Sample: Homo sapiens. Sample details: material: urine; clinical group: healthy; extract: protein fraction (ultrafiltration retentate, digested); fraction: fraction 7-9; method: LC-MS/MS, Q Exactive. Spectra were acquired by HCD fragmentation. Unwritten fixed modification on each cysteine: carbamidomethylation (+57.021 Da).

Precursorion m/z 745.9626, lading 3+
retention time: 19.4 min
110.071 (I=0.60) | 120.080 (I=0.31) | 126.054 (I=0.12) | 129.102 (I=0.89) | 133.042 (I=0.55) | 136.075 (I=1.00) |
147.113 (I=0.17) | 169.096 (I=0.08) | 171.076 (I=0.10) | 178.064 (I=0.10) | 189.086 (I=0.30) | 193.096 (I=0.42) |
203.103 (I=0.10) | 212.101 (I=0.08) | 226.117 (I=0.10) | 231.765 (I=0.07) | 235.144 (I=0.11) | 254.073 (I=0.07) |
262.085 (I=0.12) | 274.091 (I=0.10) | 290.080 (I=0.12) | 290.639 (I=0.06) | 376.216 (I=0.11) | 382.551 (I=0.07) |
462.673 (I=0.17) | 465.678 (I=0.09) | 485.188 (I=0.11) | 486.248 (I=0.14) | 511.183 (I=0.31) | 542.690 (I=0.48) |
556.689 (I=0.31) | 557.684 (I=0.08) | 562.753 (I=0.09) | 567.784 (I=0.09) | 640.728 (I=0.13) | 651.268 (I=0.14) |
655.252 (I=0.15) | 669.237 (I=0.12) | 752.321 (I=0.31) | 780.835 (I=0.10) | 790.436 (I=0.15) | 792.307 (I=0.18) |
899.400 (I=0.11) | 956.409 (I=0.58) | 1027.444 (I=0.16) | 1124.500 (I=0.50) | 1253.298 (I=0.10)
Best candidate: CEDHIHCCPAGFTCDTQK
Probability correct: 99%
Also possible: nothing close
PTMs: only the fixed ones | Molecular formula: C89H134N28O32S4 | Theoretical neutral mass: 2234.8602 Da | Bond coverage: 11 of 17 | From protein: Progranulin (GRN, P28799) | Location: 315-332
Fragment ions: 129.10 = y1-H2O | 110.07 = imm H | 956.41 = y8 | 133.04 = a1 | 1124.50 = y10 | 752.32 = y6 | 120.08 = imm F | 556.69 = b8²⁺ | 792.31 = b6 | 147.11 = y1 | 1027.44 = y9 | 655.25 = b5 | 651.27 = y5 | 640.73 = b10²⁺ | 262.09 = a2 | 669.24 = b11²⁺ | 290.08 = b2 | 899.40 = y7 | 376.22 = y3 | 226.12 = int(PAG) | 562.75 = y10²⁺ | 169.10 = int(PA)